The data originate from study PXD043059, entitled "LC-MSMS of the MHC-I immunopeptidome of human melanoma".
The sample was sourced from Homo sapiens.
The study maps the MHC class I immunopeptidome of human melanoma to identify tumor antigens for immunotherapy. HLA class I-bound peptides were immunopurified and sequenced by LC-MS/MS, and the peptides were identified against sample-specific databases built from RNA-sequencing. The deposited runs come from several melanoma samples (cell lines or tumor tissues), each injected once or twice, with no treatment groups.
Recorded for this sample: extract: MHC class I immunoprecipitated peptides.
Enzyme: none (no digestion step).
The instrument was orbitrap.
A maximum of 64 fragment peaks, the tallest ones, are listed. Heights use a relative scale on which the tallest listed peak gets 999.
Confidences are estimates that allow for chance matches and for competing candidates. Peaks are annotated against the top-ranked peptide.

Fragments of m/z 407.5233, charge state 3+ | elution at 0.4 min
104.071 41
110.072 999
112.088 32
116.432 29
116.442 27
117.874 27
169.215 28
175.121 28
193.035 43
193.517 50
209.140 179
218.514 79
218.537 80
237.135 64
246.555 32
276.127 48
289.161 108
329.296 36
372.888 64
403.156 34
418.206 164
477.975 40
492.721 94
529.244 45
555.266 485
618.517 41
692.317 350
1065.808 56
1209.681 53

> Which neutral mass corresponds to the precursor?
Neutral mass = 3 × (m/z − 1.00728) = 1219.548 Da.

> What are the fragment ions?
110.072 is imm H; 112.088 is imm R-NH3; 175.121 is y1; 209.140 is a2; 237.135 is b2; 289.161 is y2; 418.206 is y3; 492.721 is y7²⁺; 529.244 is b4; 555.266 is y4; 692.317 is y5

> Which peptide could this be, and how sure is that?
HVYEHHENR 99%